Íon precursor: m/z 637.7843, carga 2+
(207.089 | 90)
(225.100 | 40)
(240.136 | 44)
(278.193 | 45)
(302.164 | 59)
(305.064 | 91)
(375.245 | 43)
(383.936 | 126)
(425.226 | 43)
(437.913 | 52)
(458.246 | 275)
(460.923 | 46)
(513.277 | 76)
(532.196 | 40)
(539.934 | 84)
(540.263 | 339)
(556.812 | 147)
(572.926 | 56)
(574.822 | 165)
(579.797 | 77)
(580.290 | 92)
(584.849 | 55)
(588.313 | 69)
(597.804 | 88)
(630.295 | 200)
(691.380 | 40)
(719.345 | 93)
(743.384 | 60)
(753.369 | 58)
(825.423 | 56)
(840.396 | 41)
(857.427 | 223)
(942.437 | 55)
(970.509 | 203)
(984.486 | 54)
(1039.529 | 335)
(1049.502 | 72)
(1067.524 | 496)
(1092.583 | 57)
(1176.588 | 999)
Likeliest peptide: HS(+79.97)LNIGDYNR(+6.02) [99%]
Monoisotopic mass: 1273.5548 Da; Intensity explained: 31%; Cleavages seen: 5 of 9; Protein: Trinucleotide repeat-containing gene 6A protein (TNRC6A, Q8NDV7); Measured neutral mass: 1273.554 Da; Stretches of unproven order: H1-S2, G6-D7, Y8-R10
Ion assignments:
207.089 b2-H3PO4
305.064 b2
458.246 y3
532.196 b4
630.295 y5
719.345 b7-H3PO4
743.384 y6
840.396 y7-NH3
857.427 y7
970.509 y8
1039.529 y9-H3PO4

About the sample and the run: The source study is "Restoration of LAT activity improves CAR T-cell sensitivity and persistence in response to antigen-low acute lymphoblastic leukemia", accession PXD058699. Organism of origin: Homo sapiens. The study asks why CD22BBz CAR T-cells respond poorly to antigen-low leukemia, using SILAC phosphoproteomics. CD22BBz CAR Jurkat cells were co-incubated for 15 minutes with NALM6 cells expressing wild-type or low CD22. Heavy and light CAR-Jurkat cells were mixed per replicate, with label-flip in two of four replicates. The peptides come from proteins digested with trypsin. Instrument: Q Exactive HF-X. These are deconvoluted peaks, so an ion of higher charge, the precursor included, can appear at its 1+ m/z.